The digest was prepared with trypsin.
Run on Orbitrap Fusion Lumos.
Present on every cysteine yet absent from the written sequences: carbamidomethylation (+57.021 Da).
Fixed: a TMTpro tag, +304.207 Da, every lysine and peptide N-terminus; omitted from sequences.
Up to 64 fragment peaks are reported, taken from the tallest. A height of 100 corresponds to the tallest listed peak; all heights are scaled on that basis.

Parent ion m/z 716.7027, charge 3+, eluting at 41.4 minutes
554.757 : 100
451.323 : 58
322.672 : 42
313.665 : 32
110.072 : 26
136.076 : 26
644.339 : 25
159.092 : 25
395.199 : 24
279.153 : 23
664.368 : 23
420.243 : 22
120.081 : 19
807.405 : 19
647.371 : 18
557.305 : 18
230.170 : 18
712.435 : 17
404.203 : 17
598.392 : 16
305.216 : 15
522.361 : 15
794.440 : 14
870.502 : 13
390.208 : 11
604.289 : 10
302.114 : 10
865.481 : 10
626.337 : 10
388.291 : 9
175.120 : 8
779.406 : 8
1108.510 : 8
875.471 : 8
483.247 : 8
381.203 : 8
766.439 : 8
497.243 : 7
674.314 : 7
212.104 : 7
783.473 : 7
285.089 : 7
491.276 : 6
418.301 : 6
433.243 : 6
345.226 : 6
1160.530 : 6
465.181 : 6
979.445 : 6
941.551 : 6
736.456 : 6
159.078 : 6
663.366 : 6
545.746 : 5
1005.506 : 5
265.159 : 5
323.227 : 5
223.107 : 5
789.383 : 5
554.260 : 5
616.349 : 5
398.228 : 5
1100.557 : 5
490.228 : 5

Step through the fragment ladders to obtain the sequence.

At charge 3+, a precursor m/z of 716.7027 gives a neutral mass of 2147.086 Da.

The y ions, taken from the C-terminus, build up from water plus a proton (19.018):
y1 451.323: +432.305 = K(+304.21)
y2 598.392: +147.069 = F
y3 712.435: +114.043 = N
y4 783.473: +71.038 = A
y5 870.502: +87.029 = S
y6 941.551: +71.049 = A
MH+ exceeds the last y ion by 1206.54, corresponding to residues not identified by this step

b ladder from the N-terminus, baseline proton = 1.007:
b1 420.243: +419.236 = D with the terminal +304.21
b2 557.305: +137.062 = H
b3 644.339: +87.034 = S
b4 807.405: +163.066 = Y
b6 1108.510: +301.105 = possibly D + W (order not shown)

Across the two ladders, b 1108.510 to the complement of y 941.551: 99.04 = V

Partial sequence: DHSY[301.105]VASANFK.

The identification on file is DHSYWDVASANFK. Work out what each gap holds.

Gap 301.105 -> WD (301.106)
Calculated mass 2147.093 Da; observed 2147.086 Da.

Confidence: strong, 90%
Interpreted peaks: 451.32 y1, 598.39 y2, 712.44 y3, 783.47 y4, 870.50 y5, 941.55 y6, 420.24 b1, 557.31 b2, 279.15 b2 2+, 644.34 b3, 322.67 b3 2+, 807.41 b4, 404.20 b4 2+, 497.24 b5 2+, 1108.51 b6, 554.76 b6 2+, 604.29 b7 2+, 766.44 y4-NH3, 313.67 b3-H2O 2+, 789.38 b4-H2O, 395.20 b4-H2O 2+, 545.75 b6-H2O 2+, 674.31 b9-H2O 2+, 616.35 a3, 779.41 a4, 159.08 int(AS), 302.11 int(WD), 465.18 int(YWD), 110.07 Imm-H, 120.08 Imm-F, 136.08 Imm-Y, 159.09 Imm-W, 305.22 cleaved tag